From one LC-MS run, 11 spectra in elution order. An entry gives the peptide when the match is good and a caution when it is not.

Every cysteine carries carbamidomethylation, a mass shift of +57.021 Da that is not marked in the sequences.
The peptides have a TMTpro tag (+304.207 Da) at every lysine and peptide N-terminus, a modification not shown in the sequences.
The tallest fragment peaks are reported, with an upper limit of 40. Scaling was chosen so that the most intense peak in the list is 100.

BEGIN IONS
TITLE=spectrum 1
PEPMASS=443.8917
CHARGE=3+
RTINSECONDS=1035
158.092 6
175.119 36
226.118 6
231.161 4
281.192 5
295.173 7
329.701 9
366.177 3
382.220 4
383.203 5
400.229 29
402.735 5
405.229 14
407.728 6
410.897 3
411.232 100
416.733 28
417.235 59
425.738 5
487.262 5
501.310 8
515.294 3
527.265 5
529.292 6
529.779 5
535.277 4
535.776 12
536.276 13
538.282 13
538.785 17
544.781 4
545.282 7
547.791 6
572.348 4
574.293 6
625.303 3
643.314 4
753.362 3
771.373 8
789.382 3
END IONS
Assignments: 175.119 y1 | 400.229 y3 | 487.262 y4 | 574.293 y5 | 231.161 b1 2+ | 158.092 y1-NH3 | 382.220 y3-H2O | 383.203 y3-NH3 | 643.314 y6-H3PO4 | 771.373 y8-H3PO4 | 501.310 b2-NH3 | 572.348 b3-NH3 | 329.701 b4-H3PO4 2+ | 416.733 b6-H3PO4 2+ | 529.292 b8-H3PO4 2+ | 411.232 prec-H3PO4 3+ | 226.118 int(PQ)
Top candidate: RGAS(+79.97)SSPQR
Confidence: firm, 98%
Elemental formula: C44[13C]7H90N17[15N]2O20P; Precursor mass error: +0.8 ppm; Observed mass: 1328.653 Da; Order not shown by the fragments: G2-S4, P7-Q8

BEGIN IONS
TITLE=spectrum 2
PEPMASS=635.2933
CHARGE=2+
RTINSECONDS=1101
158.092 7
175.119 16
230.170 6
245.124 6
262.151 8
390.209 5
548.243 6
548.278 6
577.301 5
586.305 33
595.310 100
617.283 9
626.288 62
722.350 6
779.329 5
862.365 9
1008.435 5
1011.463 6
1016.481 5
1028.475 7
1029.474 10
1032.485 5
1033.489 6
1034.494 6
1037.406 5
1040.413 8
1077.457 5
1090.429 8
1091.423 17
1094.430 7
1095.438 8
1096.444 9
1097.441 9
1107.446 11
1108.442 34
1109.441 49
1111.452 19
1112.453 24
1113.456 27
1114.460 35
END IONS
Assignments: 175.119 y1 | 262.151 y2 | 390.209 y3 | 548.278 y5 | 548.243 b1 | 779.329 b4 | 1008.435 b6 | 158.092 y1-NH3 | 245.124 y2-NH3 | 862.365 b5-H2O | 1077.457 b7-H2O | 586.305 prec-H3PO4 2+ | 626.288 prec-H2O 2+
Top candidate: Y(+79.97)SSGTQSR
Confidence: firm, 98%
Elemental formula: C43[13C]7H82N13[15N]2O21P; Precursor mass error: -0.2 ppm; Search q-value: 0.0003; Observed mass: 1268.572 Da; Order not shown by the fragments: none

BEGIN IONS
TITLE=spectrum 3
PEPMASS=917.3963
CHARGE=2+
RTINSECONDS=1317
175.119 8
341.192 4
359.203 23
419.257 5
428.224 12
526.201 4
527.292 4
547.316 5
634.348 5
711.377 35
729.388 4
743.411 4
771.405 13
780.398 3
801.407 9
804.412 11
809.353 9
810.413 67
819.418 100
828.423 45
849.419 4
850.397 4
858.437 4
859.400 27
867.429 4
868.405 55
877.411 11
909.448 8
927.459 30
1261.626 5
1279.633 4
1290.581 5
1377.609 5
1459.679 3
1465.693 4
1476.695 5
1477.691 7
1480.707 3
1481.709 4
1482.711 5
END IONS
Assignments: 175.119 y1 | 359.203 y3 | 526.201 y4 | 809.353 y7 | 419.257 b1 | 547.316 b2 | 634.348 b3 | 771.405 b4 | 858.437 b5 | 341.192 y3-H2O | 428.224 y4-H3PO4 | 527.292 y5-H3PO4 | 711.377 y7-H3PO4 | 927.459 b6-H3PO4 | 1290.581 b9-H2O | 1377.609 b10-H3PO4 | 743.411 a4 | 868.405 prec-H3PO4 2+
Top candidate: NQSHSS(+79.97)PSVS(+79.97)PSR
Confidence: firm, 98%
Elemental formula: C62[13C]7H115N21[15N]2O31P2; Precursor mass error: +0.0 ppm; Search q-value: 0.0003; Observed mass: 1832.778 Da; Order not shown by the fragments: P7-V9, P11-S12

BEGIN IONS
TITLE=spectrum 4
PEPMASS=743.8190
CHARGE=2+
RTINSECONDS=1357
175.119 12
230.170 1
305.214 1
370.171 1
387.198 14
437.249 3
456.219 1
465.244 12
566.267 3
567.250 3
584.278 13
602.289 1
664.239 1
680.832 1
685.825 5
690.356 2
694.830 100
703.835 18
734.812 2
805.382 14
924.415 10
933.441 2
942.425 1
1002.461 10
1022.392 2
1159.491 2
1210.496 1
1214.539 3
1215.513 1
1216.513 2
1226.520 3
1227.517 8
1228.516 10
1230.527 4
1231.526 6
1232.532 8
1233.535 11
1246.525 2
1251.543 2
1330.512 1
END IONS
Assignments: 175.119 y1 | 387.198 y3 | 1022.392 y8 | 465.244 b1 | 690.356 b3 | 805.382 b4 | 933.441 b5 | 370.171 y3-NH3 | 456.219 y4-H3PO4 | 584.278 y5-H3PO4 | 664.239 y5-H2O | 924.415 y8-H3PO4 | 1002.461 b6-H3PO4 | 1214.539 b8-H3PO4 | 437.249 a1 | 694.830 prec-H3PO4 2+ | 734.812 prec-H2O 2+ | 305.214 tag ion
Top candidate: CPQDQS(+79.97)PDR
Confidence: firm, 99%
Elemental formula: C50[13C]7H93N16[15N]2O24PS; Precursor mass error: -0.6 ppm; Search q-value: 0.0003; Observed mass: 1485.623 Da; Order not shown by the fragments: P2-Q3, P7-D8

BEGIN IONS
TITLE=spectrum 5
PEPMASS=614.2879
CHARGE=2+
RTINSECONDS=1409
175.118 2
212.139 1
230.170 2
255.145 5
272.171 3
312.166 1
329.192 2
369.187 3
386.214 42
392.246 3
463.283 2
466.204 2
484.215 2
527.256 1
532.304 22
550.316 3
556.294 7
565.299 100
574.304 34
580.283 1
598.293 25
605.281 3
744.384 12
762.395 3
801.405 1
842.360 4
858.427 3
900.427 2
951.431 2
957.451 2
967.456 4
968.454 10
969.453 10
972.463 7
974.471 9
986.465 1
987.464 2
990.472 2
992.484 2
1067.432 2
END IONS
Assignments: 175.118 y1 | 272.171 y2 | 329.192 y3 | 386.214 y4 | 598.293 y6 | 392.246 b1 | 463.283 b2 | 842.360 b5 | 255.145 y2-NH3 | 312.166 y3-NH3 | 369.187 y4-NH3 | 484.215 y5-NH3 | 580.283 y6-H2O | 532.304 b3-H3PO4 | 744.384 b5-H3PO4 | 801.405 b6-H3PO4 | 858.427 b7-H3PO4 | 565.299 prec-H3PO4 2+ | 605.281 prec-H2O 2+
Top candidate: SAS(+79.97)PDGGPR
Confidence: firm, 99%
Elemental formula: C41[13C]7H80N13[15N]2O20P; Precursor mass error: -0.4 ppm; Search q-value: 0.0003; Observed mass: 1226.561 Da; Order not shown by the fragments: P4-D5

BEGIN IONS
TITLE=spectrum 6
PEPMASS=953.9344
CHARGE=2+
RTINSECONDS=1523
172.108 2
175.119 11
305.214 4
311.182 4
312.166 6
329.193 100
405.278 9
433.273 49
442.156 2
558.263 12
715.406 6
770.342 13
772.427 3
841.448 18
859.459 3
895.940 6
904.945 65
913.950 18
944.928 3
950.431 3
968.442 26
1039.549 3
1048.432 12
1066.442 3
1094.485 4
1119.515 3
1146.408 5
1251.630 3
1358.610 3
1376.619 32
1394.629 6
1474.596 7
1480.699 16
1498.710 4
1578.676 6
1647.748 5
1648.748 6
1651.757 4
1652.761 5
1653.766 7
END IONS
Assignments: 175.119 y1 | 329.193 y3 | 558.263 y5 | 770.342 y7 | 968.442 y9 | 1474.596 y14 | 433.273 b1 | 715.406 b4 | 772.427 b5 | 1578.676 b12 | 311.182 y3-H2O | 312.166 y3-NH3 | 950.431 y9-H2O | 1094.485 y11-H3PO4 | 1376.619 y14-H3PO4 | 841.448 b6-H3PO4 | 1039.549 b8-H3PO4 | 1119.515 b8-H2O | 1251.630 b10-H3PO4 | 1480.699 b12-H3PO4 | 405.278 a1 | 904.945 prec-H3PO4 2+ | 944.928 prec-H2O 2+ | 442.156 int(PDND) | 305.214 tag ion
Top candidate: QPGQGS(+79.97)PTPDNDPGR
Confidence: good, 95%
Runners-up: QPGQGSPT(+79.97)PDNDPGR (speculative, 5%)
The doubt is over which residue is modified.
Elemental formula: C69[13C]7H121N22[15N]2O31P; Precursor mass error: -0.0 ppm; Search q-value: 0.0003; Observed mass: 1905.854 Da; Order not shown by the fragments: P2-Q4, P7-T8, P9-D10, N11-D12, P13-G14

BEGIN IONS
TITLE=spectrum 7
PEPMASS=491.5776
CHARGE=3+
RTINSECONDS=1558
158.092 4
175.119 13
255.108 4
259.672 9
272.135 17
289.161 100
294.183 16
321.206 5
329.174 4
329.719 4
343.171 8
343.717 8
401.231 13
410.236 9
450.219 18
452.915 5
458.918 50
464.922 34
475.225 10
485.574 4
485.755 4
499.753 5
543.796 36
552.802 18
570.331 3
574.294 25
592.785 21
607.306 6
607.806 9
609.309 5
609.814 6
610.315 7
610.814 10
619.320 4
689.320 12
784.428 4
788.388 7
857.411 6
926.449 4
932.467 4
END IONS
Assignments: 175.119 y1 | 289.161 y2 | 475.225 y4 | 574.294 y5 | 689.320 y6 | 788.388 y7 | 259.672 b2 2+ | 343.171 b3 2+ | 450.219 b5 2+ | 499.753 b6 2+ | 592.785 b8 2+ | 158.092 y1-NH3 | 272.135 y2-NH3 | 857.411 y8-H3PO4 | 294.183 b3-H3PO4 2+ | 343.717 b4-H3PO4 2+ | 401.231 b5-H3PO4 2+ | 543.796 b8-H3PO4 2+ | 458.918 prec-H3PO4 3+ | 485.574 prec-H2O 3+
Top candidate: GRS(+79.97)VDVADNR
Confidence: firm, 99%
Elemental formula: C50[13C]7H99N18[15N]2O23P; Precursor mass error: +0.3 ppm; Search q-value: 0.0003; Observed mass: 1471.711 Da; Order not shown by the fragments: G1-R2, A7-D8

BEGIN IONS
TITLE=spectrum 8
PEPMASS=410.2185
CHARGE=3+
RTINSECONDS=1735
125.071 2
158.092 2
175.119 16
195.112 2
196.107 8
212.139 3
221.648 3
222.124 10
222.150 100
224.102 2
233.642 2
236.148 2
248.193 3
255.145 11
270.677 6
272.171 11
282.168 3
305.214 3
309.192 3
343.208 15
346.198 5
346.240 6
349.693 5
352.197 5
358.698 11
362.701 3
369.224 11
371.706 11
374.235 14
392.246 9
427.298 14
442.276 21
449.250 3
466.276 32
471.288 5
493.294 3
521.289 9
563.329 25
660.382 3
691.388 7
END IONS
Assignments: 175.119 y1 | 272.171 y2 | 369.224 y3 | 466.276 y4 | 233.642 y4 2+ | 563.329 y5 | 282.168 y5 2+ | 660.382 y6 | 158.092 y1-NH3 | 255.145 y2-NH3 | 352.197 y3-NH3 | 449.250 y4-NH3 | 471.288 b2-H3PO4 | 305.214 tag ion
Top candidate: S(+79.97)PPPPPPR
Confidence: firm, 99%
Elemental formula: C47[13C]7H87N12[15N]2O16P; Precursor mass error: -0.1 ppm; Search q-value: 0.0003; Observed mass: 1227.634 Da; Order not shown by the fragments: S1-P2

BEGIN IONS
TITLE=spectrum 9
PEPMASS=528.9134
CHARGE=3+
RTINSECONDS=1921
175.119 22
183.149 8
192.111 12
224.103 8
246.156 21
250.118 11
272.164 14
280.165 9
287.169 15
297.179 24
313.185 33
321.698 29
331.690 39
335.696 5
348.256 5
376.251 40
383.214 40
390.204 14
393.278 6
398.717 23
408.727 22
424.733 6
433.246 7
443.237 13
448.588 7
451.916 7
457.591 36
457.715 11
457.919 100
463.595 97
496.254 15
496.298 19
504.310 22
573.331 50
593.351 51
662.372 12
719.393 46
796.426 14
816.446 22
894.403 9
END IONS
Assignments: 175.119 y1 | 246.156 y2 | 383.214 y3 | 192.111 y3 2+ | 496.298 y4 | 593.351 y5 | 297.179 y5 2+ | 457.715 y8 2+ | 376.251 b1 | 504.310 b2 | 662.372 y6-H3PO4 | 331.690 y6-H3PO4 2+ | 719.393 y7-H3PO4 | 816.446 y8-H3PO4 | 408.727 y8-H3PO4 2+ | 573.331 b3-H3PO4 | 894.403 b6-H3PO4 | 348.256 a1 | 496.254 prec-H3PO4 3+
Top candidate: AQS(+79.97)PGS(+79.97)PLHAR
Confidence: firm, 99%
Elemental formula: C55[13C]7H104N18[15N]2O24P2; Precursor mass error: +0.0 ppm; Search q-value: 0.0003; Observed mass: 1583.718 Da; Order not shown by the fragments: P4-S6

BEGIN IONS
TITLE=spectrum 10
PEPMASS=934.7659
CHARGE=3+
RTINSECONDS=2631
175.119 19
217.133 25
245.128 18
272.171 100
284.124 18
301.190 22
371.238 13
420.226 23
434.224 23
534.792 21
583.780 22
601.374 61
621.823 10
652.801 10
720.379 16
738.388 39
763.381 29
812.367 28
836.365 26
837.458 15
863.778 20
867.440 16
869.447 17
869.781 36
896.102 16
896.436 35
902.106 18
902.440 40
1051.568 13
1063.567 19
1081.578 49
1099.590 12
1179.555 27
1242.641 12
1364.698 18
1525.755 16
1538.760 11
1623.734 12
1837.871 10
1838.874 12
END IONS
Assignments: 175.119 y1 | 272.171 y2 | 836.365 y8 | 1179.555 y11 | 867.440 b5 | 434.224 b5 2+ | 583.780 b8 2+ | 1623.734 b13 | 812.367 b13 2+ | 738.388 y8-H3PO4 | 837.458 y9-H3PO4 | 1081.578 y11-H3PO4 | 1364.698 y14-H3PO4 | 1538.760 y16-H3PO4 | 1837.871 y19-H3PO4 | 601.374 b3-H3PO4 | 301.190 b3-H3PO4 2+ | 534.792 b8-H3PO4 2+ | 1242.641 b10-H3PO4 | 621.823 b10-H3PO4 2+ | 1525.755 b13-H3PO4 | 763.381 b13-H3PO4 2+ | 902.106 prec-H3PO4 3+ | 217.133 int(PF-CO) | 245.128 int(PF) | 284.124 int(PGE) | 902.440 prec-H3PO4 3+ isotope | 1838.874 y19-H3PO4 isotope
Top candidate: RAS(+79.97)PAPSDSSPGEPFVGGPVSS(+79.97)PR
Confidence: fair, 80%
Runners-up: RAS(+79.97)PAPSDSSPGEPFVGGPVS(+79.97)SPR (speculative, 10%)
The doubt is over which residue is modified.
Observed mass: 2801.276 Da

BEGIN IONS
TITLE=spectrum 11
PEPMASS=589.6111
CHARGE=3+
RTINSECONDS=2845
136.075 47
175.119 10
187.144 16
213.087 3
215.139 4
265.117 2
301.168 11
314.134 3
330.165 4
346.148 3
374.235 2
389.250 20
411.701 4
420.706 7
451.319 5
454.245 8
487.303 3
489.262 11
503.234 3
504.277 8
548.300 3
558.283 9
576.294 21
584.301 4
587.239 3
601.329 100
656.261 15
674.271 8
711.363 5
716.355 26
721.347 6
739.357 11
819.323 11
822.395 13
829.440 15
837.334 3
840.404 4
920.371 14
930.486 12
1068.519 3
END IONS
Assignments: 175.119 y1 | 389.250 y3 | 504.277 y4 | 601.329 y5 | 301.168 y5 2+ | 716.355 y6 | 829.440 y7 | 930.486 y8 | 587.239 b2 | 674.271 b3 | 837.334 b4 | 584.301 y5-NH3 | 489.262 b2-H3PO4 | 576.294 b3-H3PO4 | 656.261 b3-H2O | 739.357 b4-H3PO4 | 819.323 b4-H2O | 840.404 b5-H3PO4 | 920.371 b5-H2O | 1068.519 b7-H3PO4 | 187.144 int(TL-CO) | 213.087 int(DP) | 215.139 int(TL) | 265.117 int(YT) | 314.134 int(PDT) | 330.165 int(TLD) | 136.075 imm. Y
Top candidate: S(+79.97)DSYTLDPDTLR
Confidence: firm, 99%
Elemental formula: C66[13C]7H117N16[15N]2O30P; Precursor mass error: +1.0 ppm; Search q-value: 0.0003; Observed mass: 1765.811 Da; Order not shown by the fragments: S1-D2, T10-L11

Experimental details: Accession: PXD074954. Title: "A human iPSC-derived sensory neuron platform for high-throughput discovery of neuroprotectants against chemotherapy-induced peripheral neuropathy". The sample is from Homo sapiens. The study builds a human iPSC-derived sensory neuron model of paclitaxel-induced axon degeneration and screens kinase inhibitors for neuroprotection, identifying STE20 kinases (MAP4K4, MINK1, TNIK) as targets. This dataset holds the 24 high-pH reversed-phase fractions of one TMTpro 18plex phosphoproteome multiplex, in which the compared conditions are mixed within each run. SDS lysis, reduction/alkylation, methanol/chloroform precipitation, Lys-C/trypsin digestion, Fe-NTA phosphopeptide enrichment, TMTpro 18plex labelling, high-pH reversed-phase fractionation into 24 fractions, LC-MS/MS on Orbitrap Ascend. Recorded for this sample: run type: fraction series; extract: Fe-NTA phosphopeptide enrichment; fraction: 7. The enzyme used for digestion was trypsin. MS2 spectra: HCD, acquired on Orbitrap Ascend.